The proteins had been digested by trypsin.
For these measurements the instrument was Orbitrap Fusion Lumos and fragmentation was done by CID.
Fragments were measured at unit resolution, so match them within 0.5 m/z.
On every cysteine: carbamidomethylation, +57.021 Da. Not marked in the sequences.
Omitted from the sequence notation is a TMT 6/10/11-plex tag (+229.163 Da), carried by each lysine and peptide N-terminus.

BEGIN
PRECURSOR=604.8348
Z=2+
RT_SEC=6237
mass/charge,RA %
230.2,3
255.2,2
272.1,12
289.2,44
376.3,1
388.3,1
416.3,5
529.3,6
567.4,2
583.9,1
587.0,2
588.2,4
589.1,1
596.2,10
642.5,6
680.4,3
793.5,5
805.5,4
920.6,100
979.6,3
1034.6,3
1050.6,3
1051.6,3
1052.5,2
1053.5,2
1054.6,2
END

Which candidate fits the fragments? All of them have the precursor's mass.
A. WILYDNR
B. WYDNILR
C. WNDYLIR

Answer: A
Matched b and y ions stand at 10 for A, 3 for B and 3 for C.

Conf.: 99%
What each peak is:
y2 289.2
y5 680.4
y6 793.5
b1 416.3
b2 529.3
b3 642.5
b4 805.5
b5 920.6
b6 1034.6
y2-NH3 272.1
a1 388.3
precursor-H2O(2+) 596.2